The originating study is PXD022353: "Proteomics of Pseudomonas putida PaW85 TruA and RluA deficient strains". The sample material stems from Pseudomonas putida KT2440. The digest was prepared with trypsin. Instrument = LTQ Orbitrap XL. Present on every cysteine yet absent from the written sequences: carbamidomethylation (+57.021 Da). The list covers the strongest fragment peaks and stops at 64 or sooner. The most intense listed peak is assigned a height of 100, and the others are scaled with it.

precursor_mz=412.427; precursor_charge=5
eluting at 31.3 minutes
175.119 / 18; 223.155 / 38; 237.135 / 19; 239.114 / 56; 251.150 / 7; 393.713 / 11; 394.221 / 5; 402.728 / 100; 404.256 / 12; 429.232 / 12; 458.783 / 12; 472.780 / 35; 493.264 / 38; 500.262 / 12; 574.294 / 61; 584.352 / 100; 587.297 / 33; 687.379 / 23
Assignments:
y1 +R	175.12
y7²⁺	393.71
y8²⁺ +A	429.23
y10²⁺ +GA	493.26
b7²⁺	404.26
b8²⁺ +H	472.78
b13²⁺	687.38
Best hit: VRNLRPAHEGAATGERPAR
Confidence in the match: 90%
Molecular formula: C85H144N34O26
Monoisotopic mass: 2057.0991 Da
Intensity explained: 25%
Backbone bonds with an ion: 7 of 18
Protein match: Pseudouridine synthase (rluB, A0A140FWP7)
Organism: Pseudomonas putida
Residues the ladder does not order: V1-A7, G10-A11, G14-A18